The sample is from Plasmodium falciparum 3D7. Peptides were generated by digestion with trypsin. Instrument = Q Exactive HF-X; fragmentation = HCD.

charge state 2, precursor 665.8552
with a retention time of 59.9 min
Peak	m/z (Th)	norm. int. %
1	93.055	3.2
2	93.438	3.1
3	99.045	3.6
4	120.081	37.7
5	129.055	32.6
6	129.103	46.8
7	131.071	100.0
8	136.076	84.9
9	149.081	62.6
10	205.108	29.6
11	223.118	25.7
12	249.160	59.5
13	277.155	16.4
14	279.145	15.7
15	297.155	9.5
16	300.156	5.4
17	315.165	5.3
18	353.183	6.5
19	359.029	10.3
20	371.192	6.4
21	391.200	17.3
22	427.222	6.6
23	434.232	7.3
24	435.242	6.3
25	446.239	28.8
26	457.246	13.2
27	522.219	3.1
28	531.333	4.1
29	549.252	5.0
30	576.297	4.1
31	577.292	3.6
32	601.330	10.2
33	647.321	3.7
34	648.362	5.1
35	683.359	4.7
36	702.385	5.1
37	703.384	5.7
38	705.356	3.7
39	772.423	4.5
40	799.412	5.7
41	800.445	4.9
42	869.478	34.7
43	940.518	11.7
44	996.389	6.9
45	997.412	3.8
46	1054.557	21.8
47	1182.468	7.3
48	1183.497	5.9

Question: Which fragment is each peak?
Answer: y_3 (457.246); y_6 (772.423); y_7 (869.478); y_7++ (435.242); y_8 (940.518); y_9 (1054.557); b_2 (277.155); b_3 (391.200); y_1-H2O (129.103); a_2 (249.160); internal-PTT (300.156); internal-APTT (371.192); immonium F (120.081); immonium Y (136.076)

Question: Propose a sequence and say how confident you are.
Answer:
1. LYNAPTTIYFK (high, 99%)

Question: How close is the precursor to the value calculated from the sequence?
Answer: The calculated m/z equals 665.8557; accordingly, the error equals -0.8 ppm.